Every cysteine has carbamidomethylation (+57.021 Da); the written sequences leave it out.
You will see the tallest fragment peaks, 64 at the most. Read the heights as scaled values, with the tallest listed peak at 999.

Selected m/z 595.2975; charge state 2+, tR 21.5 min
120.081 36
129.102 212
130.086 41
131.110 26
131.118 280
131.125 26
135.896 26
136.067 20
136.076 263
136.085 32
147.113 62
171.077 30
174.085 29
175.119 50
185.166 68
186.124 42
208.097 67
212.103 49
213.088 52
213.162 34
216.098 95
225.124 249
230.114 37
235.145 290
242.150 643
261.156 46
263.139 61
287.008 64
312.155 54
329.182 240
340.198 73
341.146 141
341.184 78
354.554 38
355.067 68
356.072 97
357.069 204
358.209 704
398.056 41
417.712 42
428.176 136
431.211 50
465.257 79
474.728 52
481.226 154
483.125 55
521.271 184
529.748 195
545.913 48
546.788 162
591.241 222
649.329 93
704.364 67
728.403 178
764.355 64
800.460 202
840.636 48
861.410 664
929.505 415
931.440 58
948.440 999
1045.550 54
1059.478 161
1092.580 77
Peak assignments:
y(1)-H2O 129.102
y(1)-NH3 130.086
Imm-Y 136.076
y(1) 147.113
int. PN 212.103
int. PD 213.088
int. QS 216.098
b(2)-NH3 225.124
b(2) 242.150
y(2) 261.156
b(3)-NH3 312.155
b(3) 329.182
y(3)-H2O 340.198
int. PDQ 341.146
y(3)-NH3 341.184
y(3) 358.209
int. QSPD 428.176
y(7)++ 431.211
y(8)++ 474.728
y(4) 521.271
y(9)-H2O++ 529.748
y(5) 649.329
y(6) 764.355
y(7) 861.410
y(8) 948.440
y(9)-NH3 1059.478
Rank 1: IQSPDQYPNK
Est. probability: 99%
Formula: C52H80N14O18 | Share of listed intensity explained: 61% | Backbone bonds with an ion: 8 of 9 | Protein match: F-box only protein 5 (FBXO5, Q9UKT4) | Position in protein: 180-189 | Protein's organism: Homo sapiens | Precursor neutral mass: 1188.580 Da | Order not shown by the fragments: I1-Q2

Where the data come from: This one is from Homo sapiens. Acquired with HCD fragmentation.